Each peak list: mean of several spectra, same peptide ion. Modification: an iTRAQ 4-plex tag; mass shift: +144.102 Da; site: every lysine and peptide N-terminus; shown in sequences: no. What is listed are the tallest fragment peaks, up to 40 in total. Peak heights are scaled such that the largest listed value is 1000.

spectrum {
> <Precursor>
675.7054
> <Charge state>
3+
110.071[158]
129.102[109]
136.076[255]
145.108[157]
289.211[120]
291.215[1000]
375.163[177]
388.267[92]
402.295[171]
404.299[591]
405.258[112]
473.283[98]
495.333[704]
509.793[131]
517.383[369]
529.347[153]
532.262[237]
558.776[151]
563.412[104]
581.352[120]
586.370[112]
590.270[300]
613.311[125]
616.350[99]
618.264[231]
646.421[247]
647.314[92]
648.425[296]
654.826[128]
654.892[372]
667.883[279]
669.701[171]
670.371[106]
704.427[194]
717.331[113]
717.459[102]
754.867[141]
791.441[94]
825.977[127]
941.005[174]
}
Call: DDGWVGFDKAEIIK (firm)
PTMs: only the fixed ones
Calculated mass: 2024.0944 Da
Intensity explained: 63%
Stretches of unproven order: D1-D2, G3-W4, G6-D8
Peak annotations: [(291.215, "y1 +K"), (404.299, "y2 +I"), (517.383, "y3 +I"), (646.421, "y4 +E"), (717.459, "y5 +A"), (495.333, "y6^2 +K"), (654.892, "y9^2 +GFD"), (704.427, "y10^2 +V"), (825.977, "y12^2 +GW"), (375.163, "b2 +DD"), (618.264, "b4 +GW"), (717.331, "b5 +V"), (654.826, "b9^2"), (754.867, "b11^2 +AE"), (590.270, "a4"), (669.701, "precursor-18^3"), (473.283, "int(KAE)"), (586.370, "int(KAEI)"), (145.108, "cleaved tag")]

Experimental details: In terms of species, the sample is from Plasmodium falciparum. The method of fragmentation was HCD.